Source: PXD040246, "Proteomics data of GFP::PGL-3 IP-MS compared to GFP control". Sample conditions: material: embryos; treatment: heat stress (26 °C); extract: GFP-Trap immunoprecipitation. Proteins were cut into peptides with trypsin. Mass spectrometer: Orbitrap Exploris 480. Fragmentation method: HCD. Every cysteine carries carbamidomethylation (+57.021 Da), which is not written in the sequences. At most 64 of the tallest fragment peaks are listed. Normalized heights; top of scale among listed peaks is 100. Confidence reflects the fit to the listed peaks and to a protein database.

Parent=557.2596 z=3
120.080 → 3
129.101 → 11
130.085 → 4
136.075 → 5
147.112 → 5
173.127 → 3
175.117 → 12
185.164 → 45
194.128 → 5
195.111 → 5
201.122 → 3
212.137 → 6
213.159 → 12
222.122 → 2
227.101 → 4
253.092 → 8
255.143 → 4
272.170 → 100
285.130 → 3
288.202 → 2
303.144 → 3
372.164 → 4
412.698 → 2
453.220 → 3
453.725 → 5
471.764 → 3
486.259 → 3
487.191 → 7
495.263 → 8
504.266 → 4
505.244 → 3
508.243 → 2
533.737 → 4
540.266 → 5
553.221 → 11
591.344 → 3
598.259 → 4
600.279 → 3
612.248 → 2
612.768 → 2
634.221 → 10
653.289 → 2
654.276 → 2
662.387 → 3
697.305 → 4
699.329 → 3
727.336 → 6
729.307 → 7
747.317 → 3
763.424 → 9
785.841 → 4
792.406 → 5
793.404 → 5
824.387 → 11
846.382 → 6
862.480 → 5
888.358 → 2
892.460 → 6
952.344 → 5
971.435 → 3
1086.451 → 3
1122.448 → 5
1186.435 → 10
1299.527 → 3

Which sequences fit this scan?
VIAYHDM(+15.99)PPQDDPR
Chance of being right: 99%

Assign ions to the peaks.
272.170: y2, 185.164: a2, 213.159: b2, 175.117: y1, 553.221: int PPQDD, 824.387: y7, 253.092: int HD, 487.191: int AYHD, 729.307: y12^2, 846.382: b7, 727.336: y6, 136.075: imm(Y), 195.111: int PP, 372.164: int AYH, 785.841: y13^2, 697.305: y12-CH4SO^2, 255.143: y2-NH3, 971.435: y8, 1086.451: y9, 412.698: y7^2, 612.248: y10^2

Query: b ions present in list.
b2 and b7.